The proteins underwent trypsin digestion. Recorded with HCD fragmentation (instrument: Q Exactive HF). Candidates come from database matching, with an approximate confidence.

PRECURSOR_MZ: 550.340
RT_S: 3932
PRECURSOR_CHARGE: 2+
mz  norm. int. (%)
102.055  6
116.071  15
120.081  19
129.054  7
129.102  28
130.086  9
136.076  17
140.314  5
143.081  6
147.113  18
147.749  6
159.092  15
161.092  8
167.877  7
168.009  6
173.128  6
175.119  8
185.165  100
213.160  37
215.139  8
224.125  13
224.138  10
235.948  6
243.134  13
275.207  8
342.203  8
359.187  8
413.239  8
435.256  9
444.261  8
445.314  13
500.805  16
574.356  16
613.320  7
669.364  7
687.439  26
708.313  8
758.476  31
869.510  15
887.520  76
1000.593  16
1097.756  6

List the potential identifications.
VLEALEGLKK
ID confidence: 99%

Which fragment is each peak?
E immonium 102.055
y1-18 129.102
y1-17 130.086
y1 147.113
a2 185.165
b2 213.160
int(LE-28) 215.139
int(LE) 243.134
y2 275.207
b3 342.203
b4 413.239
y8-18^2 435.256
y8^2 444.261
y4 445.314
y9^2 500.805
y5 574.356
y6 687.439
y7 758.476
y8-18 869.510
y8 887.520

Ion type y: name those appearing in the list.
y1, y2, y4, y5, y6, y7, y8 and y9.

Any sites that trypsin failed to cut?
After K9; 1 in total.

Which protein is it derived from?
Small ribosomal subunit protein bS20c (RPS20, Q9ASV6, Arabidopsis thaliana), residues 118 to 127; the same sequence is also encoded elsewhere (other genes: 1).

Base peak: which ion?
m/z 185.165 represents a2, namely the first 2 residues (VL), charge 1+, minus CO.